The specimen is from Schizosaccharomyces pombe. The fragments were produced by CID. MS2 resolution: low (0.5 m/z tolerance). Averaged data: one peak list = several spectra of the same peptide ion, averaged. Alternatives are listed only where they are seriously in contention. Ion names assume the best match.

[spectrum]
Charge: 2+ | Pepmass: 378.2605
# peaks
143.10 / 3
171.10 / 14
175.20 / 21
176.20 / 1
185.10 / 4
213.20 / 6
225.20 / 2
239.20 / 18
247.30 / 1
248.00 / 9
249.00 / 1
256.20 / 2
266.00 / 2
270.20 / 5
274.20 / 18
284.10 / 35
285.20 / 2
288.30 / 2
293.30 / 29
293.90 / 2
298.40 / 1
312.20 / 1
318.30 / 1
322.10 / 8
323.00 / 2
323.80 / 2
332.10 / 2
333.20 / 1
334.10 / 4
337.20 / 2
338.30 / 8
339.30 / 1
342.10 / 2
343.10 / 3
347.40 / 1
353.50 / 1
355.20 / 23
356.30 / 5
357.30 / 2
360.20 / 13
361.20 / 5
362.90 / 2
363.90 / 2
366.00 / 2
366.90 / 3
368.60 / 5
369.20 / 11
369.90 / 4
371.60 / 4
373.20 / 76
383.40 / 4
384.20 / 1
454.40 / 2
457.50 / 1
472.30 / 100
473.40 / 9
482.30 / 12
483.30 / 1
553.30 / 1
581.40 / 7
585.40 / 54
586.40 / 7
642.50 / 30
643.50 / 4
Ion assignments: 175.20 is y1+ +R, 274.20 is y2+ +V, 373.20 is y3+ +V, 472.30 is y4+ +V, 585.40 is y5+ +L, 293.30 is y5++, 642.50 is y6+ +G, 171.10 is b2+ +LG, 284.10 is b3+ +L, 383.40 is b4+ +V, 482.30 is b5+ +V, 581.40 is b6+ +V, 355.20 is y3-H2O+, 143.10 is a2+, 369.20 is precursor-H2O++, 384.20 is b4+ isotope, 473.40 is y4+ isotope, 483.30 is b5+ isotope, 586.40 is y5+ isotope, 643.50 is y6+ isotope
Top candidate: LGLVVVR
ID confidence: very high, 99%
Alternative assignments: none
Modified residues: none | Molecular formula: C35H66N10O8 | Bonds covered: 6 of 6 | Protein: LSM complex subunit lsm7 (lsm7, O74499) | Position in protein: 83-89 | Residues whose order the peaks leave open: none